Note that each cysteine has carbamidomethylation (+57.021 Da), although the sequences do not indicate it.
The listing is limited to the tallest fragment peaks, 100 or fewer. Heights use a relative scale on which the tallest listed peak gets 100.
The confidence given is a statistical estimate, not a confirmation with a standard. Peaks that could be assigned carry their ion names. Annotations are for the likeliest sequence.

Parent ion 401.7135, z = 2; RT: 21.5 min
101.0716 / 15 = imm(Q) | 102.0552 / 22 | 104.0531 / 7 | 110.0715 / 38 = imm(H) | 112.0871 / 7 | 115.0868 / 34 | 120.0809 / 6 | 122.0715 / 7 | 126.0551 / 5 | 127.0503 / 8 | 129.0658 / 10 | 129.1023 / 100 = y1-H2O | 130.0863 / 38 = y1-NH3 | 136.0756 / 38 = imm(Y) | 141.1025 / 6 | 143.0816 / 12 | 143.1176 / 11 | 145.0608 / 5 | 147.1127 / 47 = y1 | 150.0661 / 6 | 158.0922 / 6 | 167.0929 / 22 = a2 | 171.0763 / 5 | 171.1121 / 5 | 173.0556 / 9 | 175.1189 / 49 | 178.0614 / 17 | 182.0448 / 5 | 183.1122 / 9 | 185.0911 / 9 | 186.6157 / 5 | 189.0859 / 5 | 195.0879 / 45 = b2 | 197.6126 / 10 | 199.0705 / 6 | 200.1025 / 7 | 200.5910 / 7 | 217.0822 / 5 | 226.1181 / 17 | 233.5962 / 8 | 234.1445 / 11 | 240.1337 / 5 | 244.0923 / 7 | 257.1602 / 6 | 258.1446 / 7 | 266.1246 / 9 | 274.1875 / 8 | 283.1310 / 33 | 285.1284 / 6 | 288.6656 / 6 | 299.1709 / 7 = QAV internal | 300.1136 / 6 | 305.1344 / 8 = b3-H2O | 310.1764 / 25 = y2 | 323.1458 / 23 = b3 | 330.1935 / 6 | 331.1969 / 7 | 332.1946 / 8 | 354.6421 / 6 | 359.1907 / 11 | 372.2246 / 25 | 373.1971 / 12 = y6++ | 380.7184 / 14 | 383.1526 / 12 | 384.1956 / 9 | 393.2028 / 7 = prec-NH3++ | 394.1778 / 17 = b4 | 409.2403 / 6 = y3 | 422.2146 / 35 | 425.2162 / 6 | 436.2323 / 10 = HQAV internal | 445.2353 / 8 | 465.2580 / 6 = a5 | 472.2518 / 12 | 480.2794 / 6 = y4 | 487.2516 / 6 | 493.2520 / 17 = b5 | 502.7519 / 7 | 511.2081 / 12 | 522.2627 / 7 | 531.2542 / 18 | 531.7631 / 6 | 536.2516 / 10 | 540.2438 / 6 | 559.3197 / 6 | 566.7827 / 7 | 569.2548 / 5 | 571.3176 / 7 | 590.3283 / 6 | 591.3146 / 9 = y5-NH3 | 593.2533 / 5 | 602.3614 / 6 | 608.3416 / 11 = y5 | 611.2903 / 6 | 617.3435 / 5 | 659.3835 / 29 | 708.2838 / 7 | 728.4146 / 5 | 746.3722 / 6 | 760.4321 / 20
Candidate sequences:
1) GHQAVYK (0.99)
PTMs: none; Monoisotopic mass: 801.4133 Da; Precursor error: -1.1 ppm; Matched intensity: 39%; From protein: Transmembrane protein 236 (Tmem236, A2ARJ3); Organism: Mus musculus; Specificity: one end was not made by the enzyme; Residues the ladder does not order: none

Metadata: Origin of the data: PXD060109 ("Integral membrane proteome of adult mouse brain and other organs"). The biological material was derived from Mus musculus. The sample: genotype: wild type; material: intestine; extract: integral membrane fraction (carbonate-extracted); time: adult. Peptides were produced with trypsin as the protease.